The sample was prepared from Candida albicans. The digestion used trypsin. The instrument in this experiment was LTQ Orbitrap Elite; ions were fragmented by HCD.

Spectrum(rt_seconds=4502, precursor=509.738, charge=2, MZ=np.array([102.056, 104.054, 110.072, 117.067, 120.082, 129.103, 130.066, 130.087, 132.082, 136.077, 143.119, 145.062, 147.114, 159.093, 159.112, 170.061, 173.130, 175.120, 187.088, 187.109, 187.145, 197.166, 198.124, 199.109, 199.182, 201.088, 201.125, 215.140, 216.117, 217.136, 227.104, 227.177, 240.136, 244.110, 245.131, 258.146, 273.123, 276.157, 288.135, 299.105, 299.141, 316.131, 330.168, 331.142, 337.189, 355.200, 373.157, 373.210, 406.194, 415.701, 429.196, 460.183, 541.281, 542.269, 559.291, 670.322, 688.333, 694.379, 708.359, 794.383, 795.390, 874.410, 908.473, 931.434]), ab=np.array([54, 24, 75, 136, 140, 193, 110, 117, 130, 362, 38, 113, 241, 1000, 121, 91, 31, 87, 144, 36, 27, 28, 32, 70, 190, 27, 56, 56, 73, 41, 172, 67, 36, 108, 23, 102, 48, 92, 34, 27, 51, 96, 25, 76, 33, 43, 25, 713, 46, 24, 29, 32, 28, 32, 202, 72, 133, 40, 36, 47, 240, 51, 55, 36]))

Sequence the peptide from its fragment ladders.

At charge 2+, a precursor m/z of 509.738 gives a neutral mass of 1017.461 Da.

Series: y; read from: C-terminus; start: water plus a proton (19.018):
y1 147.114: +128.096 = K
y2 276.157: +129.043 = E
y3 373.210: +97.053 = P
y4 559.291: +186.081 = W
y5 688.333: +129.042 = E
y6 874.410: +186.077 = W
y7 931.434: +57.024 = G
From the final y ion to the whole peptide (MH+): 87.03 = S

Reading the b ions from the N-terminus, with a proton (1.007) as the start:
b2 145.062: +144.055 = maybe G + S; order not shown
b3 331.142: +186.080 = W
b4 460.183: +129.041 = E

The matching sequence is SGWEWPEK, which has a calculated mass of 1017.456 Da.

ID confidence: 0.99
Ions assigned: {"159.093": "imm W", "373.210": "y3+", "147.114": "y1+", "559.291": "y4+", "129.103": "y1-H2O+", "227.104": "internal-PE", "117.067": "a2+", "688.333": "y5+", "130.087": "y1-NH3+", "145.062": "b2+", "244.110": "internal-GW", "258.146": "y2-H2O+", "316.131": "internal-WE", "276.157": "y2+", "331.142": "b3+", "670.322": "y5-H2O+", "199.109": "internal-PE-CO", "102.056": "imm E", "874.410": "y6+", "355.200": "y3-H2O+", "931.434": "y7+", "288.135": "internal-WE-CO", "460.183": "b4+", "542.269": "y4-NH3+", "429.196": "y6-NH3++", "541.281": "y4-H2O+"}